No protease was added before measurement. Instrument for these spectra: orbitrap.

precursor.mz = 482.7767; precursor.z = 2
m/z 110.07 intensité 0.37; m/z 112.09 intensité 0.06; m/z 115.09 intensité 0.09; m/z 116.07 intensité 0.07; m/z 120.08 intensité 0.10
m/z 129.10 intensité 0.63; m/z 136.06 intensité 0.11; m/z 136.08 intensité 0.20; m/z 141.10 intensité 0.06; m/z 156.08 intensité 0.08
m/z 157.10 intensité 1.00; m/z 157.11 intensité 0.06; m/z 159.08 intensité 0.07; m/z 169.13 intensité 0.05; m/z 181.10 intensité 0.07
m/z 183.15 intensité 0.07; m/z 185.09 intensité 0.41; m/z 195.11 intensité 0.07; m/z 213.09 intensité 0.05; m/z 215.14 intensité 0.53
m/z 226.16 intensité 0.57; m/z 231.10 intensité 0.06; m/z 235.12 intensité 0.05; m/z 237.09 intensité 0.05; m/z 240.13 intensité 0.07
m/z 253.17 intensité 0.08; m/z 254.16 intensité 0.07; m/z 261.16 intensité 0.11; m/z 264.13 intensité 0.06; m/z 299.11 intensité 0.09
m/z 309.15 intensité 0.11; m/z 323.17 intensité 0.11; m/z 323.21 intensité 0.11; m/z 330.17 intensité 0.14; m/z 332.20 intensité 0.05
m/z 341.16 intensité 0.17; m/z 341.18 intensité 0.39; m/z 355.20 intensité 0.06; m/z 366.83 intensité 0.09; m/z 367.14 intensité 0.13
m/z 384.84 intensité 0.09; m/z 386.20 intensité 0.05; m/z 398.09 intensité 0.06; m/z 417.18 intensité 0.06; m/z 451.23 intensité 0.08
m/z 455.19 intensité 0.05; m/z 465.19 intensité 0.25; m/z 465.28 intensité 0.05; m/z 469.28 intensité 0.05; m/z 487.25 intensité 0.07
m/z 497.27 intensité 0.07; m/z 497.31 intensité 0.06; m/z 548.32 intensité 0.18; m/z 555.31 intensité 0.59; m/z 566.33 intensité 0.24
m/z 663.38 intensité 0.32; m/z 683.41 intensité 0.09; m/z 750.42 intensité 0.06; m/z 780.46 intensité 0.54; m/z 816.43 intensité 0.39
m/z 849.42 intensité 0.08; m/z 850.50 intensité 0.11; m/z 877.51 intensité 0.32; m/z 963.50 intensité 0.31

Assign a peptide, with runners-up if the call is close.
* SPPKPKDPV - near certain

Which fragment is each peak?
[(215.14, "y2"), (330.17, "y3"), (555.31, "y5"), (683.41, "y6"), (780.46, "y7"), (877.51, "y8"), (185.09, "b2"), (750.42, "b7"), (264.13, "b3-H2O"), (157.10, "a2"), (323.21, "internal-PPK"), (341.18, "internal-PKD"), (469.28, "internal-KPKD"), (566.33, "internal-PKPKD"), (663.38, "internal-PPKPKD")]